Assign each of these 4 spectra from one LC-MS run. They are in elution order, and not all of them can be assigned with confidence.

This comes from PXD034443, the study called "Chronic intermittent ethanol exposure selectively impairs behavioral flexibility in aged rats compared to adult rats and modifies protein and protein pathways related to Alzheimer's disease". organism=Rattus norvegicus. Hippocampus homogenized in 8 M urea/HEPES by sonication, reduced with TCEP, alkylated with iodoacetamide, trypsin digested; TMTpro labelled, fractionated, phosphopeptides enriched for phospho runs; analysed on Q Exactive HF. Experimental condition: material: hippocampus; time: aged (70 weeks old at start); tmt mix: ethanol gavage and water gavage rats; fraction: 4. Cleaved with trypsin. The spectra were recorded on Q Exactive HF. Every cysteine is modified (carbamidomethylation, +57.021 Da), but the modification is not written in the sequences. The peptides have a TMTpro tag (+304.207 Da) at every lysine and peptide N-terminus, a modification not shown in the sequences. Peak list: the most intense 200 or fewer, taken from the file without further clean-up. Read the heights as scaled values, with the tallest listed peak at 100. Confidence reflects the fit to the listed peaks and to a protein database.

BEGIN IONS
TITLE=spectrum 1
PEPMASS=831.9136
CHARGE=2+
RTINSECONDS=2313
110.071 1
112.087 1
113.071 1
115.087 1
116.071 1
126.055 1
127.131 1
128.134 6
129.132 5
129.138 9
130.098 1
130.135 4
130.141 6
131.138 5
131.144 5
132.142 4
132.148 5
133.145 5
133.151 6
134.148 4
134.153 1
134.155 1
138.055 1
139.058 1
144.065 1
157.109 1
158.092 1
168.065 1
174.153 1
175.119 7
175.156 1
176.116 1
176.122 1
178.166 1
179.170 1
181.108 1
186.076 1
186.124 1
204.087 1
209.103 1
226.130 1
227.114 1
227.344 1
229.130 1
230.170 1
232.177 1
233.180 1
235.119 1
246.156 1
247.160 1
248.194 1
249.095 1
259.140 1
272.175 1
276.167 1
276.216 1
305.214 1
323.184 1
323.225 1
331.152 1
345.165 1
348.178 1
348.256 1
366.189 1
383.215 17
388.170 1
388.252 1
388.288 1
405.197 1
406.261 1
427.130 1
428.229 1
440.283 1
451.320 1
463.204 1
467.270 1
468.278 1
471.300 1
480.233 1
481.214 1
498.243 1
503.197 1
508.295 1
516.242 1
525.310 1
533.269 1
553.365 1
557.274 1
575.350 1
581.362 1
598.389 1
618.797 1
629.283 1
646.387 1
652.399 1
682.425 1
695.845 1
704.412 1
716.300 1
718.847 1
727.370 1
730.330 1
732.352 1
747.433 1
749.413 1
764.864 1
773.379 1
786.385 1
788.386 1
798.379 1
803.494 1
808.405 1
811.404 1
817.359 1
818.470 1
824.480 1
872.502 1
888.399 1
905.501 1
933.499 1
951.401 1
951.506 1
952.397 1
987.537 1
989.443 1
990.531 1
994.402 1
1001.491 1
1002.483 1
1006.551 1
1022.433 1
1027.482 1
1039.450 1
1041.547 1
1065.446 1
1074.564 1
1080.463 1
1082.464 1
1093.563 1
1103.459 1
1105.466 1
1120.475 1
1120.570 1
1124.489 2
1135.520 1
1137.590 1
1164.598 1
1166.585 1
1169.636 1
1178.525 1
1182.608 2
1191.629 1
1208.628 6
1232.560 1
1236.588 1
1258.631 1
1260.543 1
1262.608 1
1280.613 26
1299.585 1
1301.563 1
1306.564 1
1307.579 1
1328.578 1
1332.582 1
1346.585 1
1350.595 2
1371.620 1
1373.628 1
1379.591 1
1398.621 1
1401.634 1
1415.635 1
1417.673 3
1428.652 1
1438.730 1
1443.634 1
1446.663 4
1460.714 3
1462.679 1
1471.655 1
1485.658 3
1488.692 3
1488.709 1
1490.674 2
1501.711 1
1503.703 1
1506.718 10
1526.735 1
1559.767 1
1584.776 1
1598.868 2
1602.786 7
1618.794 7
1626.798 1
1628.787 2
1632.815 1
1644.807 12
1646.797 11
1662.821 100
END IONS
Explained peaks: [(110.07, "immonium H"), (112.09, "immonium R-NH3"), (127.13, "reporter ion"), (128.13, "reporter ion"), (129.13, "reporter ion"), (129.14, "reporter ion"), (130.14, "reporter ion"), (130.14, "reporter ion"), (131.14, "reporter ion"), (131.14, "reporter ion"), (132.14, "reporter ion"), (132.15, "reporter ion"), (133.15, "reporter ion"), (133.15, "reporter ion"), (134.15, "reporter ion"), (134.15, "reporter ion"), (134.16, "reporter ion"), (157.11, "y1-H2O"), (158.09, "y1-NH3"), (175.12, "y1"), (176.12, "y1 iso1"), (229.13, "y2-NH3"), (246.16, "y2"), (247.16, "y2 iso1"), (305.21, "whole tag"), (366.19, "y3-NH3"), (383.22, "y3"), (440.28, "a1"), (468.28, "b1"), (503.20, "y4-NH3"), (553.37, "a2"), (581.36, "b2"), (652.40, "b3"), (824.48, "b5"), (994.40, "y9-NH3"), (1065.45, "y10-NH3"), (1082.46, "y10"), (1178.53, "y11-NH3"), (1262.61, "b9-H2O"), (1280.61, "b9"), (1417.67, "b10"), (1460.71, "a11"), (1488.71, "b11"), (1662.82, "precursor")]
Proposed peptides:
* YLATASTMDHAR + a sodium ion in place of a proton (+21.982 Da) (site open) 40%
* none of these 60%
Measured neutral mass: 1661.813 Da

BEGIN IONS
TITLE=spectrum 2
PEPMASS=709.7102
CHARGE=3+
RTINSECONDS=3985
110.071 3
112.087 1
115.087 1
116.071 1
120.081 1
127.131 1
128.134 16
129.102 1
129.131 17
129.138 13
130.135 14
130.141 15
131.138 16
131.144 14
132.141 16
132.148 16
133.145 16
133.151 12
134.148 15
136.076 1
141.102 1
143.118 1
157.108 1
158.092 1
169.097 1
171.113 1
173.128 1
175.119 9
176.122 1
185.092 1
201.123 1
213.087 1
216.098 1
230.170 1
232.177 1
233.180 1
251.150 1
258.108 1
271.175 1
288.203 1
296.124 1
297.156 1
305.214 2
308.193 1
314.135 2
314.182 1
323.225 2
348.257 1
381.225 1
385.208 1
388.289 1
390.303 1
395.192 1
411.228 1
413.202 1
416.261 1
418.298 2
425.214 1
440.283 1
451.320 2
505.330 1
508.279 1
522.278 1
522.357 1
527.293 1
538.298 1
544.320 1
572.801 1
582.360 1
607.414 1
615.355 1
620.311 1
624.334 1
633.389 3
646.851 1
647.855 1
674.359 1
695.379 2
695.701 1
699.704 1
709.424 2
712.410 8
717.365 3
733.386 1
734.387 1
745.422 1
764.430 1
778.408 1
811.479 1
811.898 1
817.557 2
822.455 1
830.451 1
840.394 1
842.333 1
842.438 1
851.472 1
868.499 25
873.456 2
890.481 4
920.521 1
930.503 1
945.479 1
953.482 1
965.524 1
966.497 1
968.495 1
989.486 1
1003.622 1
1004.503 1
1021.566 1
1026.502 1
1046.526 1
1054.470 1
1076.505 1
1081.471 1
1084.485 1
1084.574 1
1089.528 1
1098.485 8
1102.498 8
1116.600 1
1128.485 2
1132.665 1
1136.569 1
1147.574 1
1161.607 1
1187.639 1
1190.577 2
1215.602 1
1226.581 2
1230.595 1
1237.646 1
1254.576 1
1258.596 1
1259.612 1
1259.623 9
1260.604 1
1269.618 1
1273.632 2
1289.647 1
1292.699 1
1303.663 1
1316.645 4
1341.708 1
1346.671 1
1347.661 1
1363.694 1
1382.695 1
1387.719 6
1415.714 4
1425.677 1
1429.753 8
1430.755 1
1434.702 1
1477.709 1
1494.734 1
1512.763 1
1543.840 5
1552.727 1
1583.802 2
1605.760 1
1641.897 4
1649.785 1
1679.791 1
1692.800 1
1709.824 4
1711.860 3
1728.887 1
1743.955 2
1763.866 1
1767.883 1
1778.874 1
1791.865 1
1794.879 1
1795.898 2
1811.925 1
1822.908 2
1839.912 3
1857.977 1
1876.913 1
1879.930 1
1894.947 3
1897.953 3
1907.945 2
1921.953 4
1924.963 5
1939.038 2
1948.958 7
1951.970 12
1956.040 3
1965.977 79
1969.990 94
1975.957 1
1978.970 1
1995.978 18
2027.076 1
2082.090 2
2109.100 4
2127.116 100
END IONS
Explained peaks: [(112.09, "immonium R-NH3"), (127.13, "reporter ion"), (128.13, "reporter ion"), (129.13, "reporter ion"), (129.14, "reporter ion"), (130.14, "reporter ion"), (130.14, "reporter ion"), (131.14, "reporter ion"), (131.14, "reporter ion"), (132.14, "reporter ion"), (132.15, "reporter ion"), (133.15, "reporter ion"), (133.15, "reporter ion"), (134.15, "reporter ion"), (157.11, "y1-H2O"), (158.09, "y1-NH3"), (175.12, "y1"), (176.12, "y1 iso1"), (271.18, "y2-NH3"), (288.20, "y2"), (305.21, "whole tag"), (390.30, "a1"), (416.26, "y3"), (418.30, "b1"), (505.33, "b2"), (527.29, "y4-NH3"), (544.32, "y4"), (615.36, "y5"), (633.39, "b3"), (695.38, "y6-NH3"), (712.41, "y6"), (764.43, "b4"), (811.48, "y7"), (811.90, "y15^2+"), (851.47, "y8-NH3"), (868.50, "y8"), (920.52, "b6"), (1021.57, "b7"), (1089.53, "y10-NH3"), (1190.58, "y11-NH3"), (1259.62, "b9"), (1289.65, "y12-NH3"), (1316.65, "b10"), (1346.67, "y13-NH3"), (1363.69, "y13"), (1387.72, "a11"), (1415.71, "b11"), (1477.71, "y14-NH3"), (1494.73, "y14"), (1512.76, "b12"), (1583.80, "b13"), (1605.76, "y15-NH3"), (1692.80, "y16-NH3"), (1709.82, "y16"), (1711.86, "b14"), (1811.93, "a15"), (1822.91, "b15-NH3"), (1839.91, "b15"), (2127.12, "precursor")]
Proposed peptides:
* LSQMGVTTDGVPAQQLR, carrying a sodium ion in place of a proton (+21.982 Da) at an undetermined site 90%
Protein's organism: Rattus norvegicus | Measured neutral mass: 2126.109 Da

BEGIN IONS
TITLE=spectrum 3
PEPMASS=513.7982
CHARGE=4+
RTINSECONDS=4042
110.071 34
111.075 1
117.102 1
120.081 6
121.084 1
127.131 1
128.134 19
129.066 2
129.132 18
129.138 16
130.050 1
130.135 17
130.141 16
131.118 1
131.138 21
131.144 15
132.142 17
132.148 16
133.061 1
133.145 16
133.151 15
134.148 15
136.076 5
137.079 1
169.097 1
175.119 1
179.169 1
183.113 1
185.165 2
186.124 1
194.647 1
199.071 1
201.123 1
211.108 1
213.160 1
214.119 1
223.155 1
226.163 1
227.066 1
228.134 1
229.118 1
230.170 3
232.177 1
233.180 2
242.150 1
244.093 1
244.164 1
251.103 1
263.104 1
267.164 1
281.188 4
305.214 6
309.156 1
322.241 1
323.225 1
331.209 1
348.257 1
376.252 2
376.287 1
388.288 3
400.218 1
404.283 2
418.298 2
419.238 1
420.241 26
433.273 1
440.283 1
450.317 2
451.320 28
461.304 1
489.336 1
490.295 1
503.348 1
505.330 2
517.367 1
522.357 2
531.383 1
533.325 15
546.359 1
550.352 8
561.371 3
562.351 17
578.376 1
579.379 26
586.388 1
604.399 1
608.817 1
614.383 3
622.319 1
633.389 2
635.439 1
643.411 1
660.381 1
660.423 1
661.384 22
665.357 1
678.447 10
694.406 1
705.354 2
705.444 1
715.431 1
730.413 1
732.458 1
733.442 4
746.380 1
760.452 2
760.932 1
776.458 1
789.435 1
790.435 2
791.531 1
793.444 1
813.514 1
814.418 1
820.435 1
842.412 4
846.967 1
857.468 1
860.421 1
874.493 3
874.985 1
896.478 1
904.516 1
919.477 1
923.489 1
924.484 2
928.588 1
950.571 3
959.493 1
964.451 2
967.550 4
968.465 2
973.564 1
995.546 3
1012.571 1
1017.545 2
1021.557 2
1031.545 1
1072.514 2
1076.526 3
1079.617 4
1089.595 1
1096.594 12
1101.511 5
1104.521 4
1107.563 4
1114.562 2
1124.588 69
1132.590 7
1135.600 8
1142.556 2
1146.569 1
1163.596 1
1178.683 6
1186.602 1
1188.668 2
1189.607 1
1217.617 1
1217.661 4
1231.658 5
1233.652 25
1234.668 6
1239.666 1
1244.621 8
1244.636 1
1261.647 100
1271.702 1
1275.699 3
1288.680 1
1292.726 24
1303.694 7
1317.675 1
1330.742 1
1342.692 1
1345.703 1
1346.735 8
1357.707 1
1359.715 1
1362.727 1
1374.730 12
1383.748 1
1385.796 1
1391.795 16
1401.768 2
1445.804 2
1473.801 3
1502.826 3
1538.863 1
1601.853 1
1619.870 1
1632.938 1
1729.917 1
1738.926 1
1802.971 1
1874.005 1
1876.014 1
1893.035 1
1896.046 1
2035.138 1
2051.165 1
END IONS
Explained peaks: [(110.07, "immonium H"), (111.08, "immonium H iso1"), (127.13, "reporter ion"), (128.13, "reporter ion"), (129.13, "reporter ion"), (129.14, "reporter ion"), (130.14, "reporter ion"), (130.14, "reporter ion"), (131.14, "reporter ion"), (131.14, "reporter ion"), (132.14, "reporter ion"), (132.15, "reporter ion"), (133.15, "reporter ion"), (133.15, "reporter ion"), (134.15, "reporter ion"), (185.17, "internal LV-CO"), (186.12, "internal VN-CO"), (213.16, "internal LV"), (214.12, "internal VN"), (226.16, "y1^2+"), (228.13, "internal QV"), (242.15, "internal LQ"), (305.21, "whole tag"), (420.24, "b1"), (451.32, "y1"), (505.33, "a2"), (533.33, "b2"), (561.37, "y2-H2O"), (562.35, "y2-NH3"), (579.38, "y2"), (622.32, "b8-H2O^2+"), (633.39, "a3"), (661.38, "b3"), (678.45, "y3"), (732.46, "a4"), (760.45, "b4"), (791.53, "y4"), (857.47, "b5-NH3"), (874.49, "b5"), (928.59, "y5"), (973.56, "b6"), (1079.62, "y6"), (1096.59, "a7"), (1107.56, "b7-NH3"), (1124.59, "b7"), (1178.68, "y7"), (1233.65, "a8"), (1244.62, "b8-NH3"), (1261.65, "b8"), (1275.70, "y8-NH3"), (1292.73, "y8"), (1346.74, "a9"), (1357.71, "b9-NH3"), (1374.73, "b9"), (1391.80, "y9"), (1445.80, "a10"), (1473.80, "b10"), (1502.83, "y10-NH3"), (1601.85, "b11"), (1632.94, "y11")]
Proposed peptides:
* DLQVNVEHLVQK with a sodium ion in place of a proton (+21.982 Da) (unlocalised) 90%
Protein's organism: Rattus norvegicus | Measured neutral mass: 2051.164 Da

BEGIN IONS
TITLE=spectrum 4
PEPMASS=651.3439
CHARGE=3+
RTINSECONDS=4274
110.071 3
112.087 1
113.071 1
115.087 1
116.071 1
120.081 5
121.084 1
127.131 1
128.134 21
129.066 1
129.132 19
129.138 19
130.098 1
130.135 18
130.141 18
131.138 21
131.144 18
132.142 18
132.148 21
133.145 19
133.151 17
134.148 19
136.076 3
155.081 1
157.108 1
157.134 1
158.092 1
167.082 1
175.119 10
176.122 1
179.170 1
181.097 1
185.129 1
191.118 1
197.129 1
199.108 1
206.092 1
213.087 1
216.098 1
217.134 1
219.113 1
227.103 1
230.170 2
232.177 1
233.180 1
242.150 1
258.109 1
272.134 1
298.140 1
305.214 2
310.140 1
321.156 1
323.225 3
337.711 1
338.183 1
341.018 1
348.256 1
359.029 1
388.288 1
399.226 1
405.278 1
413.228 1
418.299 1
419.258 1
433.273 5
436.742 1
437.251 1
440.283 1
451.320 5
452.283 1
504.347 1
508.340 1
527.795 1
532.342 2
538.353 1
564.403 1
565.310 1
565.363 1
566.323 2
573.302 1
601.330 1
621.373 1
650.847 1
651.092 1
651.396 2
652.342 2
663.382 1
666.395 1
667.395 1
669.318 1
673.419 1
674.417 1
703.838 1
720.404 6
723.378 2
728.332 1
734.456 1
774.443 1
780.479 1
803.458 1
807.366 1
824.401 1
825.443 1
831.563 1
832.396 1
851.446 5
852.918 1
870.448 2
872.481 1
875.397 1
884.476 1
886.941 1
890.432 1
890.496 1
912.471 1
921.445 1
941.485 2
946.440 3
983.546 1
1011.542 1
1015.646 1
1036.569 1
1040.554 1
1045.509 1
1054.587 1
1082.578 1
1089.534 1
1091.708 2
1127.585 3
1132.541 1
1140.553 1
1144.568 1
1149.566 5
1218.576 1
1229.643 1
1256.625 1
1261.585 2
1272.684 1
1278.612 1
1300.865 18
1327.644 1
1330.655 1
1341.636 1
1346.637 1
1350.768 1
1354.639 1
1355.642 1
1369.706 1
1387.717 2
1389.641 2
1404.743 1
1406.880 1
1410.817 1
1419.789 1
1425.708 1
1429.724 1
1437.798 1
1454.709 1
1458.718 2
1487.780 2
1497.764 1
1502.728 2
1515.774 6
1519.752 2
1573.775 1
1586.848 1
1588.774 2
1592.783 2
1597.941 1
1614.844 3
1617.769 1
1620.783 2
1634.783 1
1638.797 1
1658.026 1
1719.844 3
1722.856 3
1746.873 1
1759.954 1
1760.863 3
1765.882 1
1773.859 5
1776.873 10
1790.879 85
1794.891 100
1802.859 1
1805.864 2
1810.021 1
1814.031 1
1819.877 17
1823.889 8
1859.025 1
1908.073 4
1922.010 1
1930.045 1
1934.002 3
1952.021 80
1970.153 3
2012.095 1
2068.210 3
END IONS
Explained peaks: [(112.09, "immonium R-NH3"), (120.08, "immonium F"), (121.08, "immonium F iso1"), (127.13, "reporter ion"), (128.13, "reporter ion"), (129.13, "reporter ion"), (129.14, "reporter ion"), (130.14, "reporter ion"), (130.14, "reporter ion"), (131.14, "reporter ion"), (131.14, "reporter ion"), (132.14, "reporter ion"), (132.15, "reporter ion"), (133.15, "reporter ion"), (133.15, "reporter ion"), (134.15, "reporter ion"), (136.08, "immonium Y"), (157.11, "y1-H2O"), (158.09, "y1-NH3"), (175.12, "y1"), (176.12, "y1 iso1"), (305.21, "whole tag"), (321.16, "y2-NH3"), (338.18, "y2"), (405.28, "a1"), (433.27, "b1"), (437.25, "y3"), (565.31, "y4"), (674.42, "b3"), (703.84, "y12^2+"), (723.38, "y6"), (825.44, "b4"), (870.45, "y7"), (884.48, "a5"), (912.47, "b5"), (941.49, "y8"), (983.55, "a6"), (1011.54, "b6"), (1040.55, "y9"), (1054.59, "a7"), (1082.58, "b7"), (1127.59, "y10"), (1229.64, "b8"), (1261.59, "y11-NH3"), (1278.61, "y11"), (1369.71, "b10-H2O"), (1387.72, "b10"), (1389.64, "y12-NH3"), (1487.78, "a11"), (1497.76, "b11-H2O"), (1502.73, "y13-NH3"), (1515.77, "b11"), (1519.75, "y13"), (1586.85, "a12"), (1614.84, "b12"), (1952.02, "precursor")]
Proposed peptides:
* QIQESVAFASQVYR, carrying a sodium ion in place of a proton (+21.982 Da) at an undetermined site 40%
* none of these 60%
Measured neutral mass: 1951.010 Da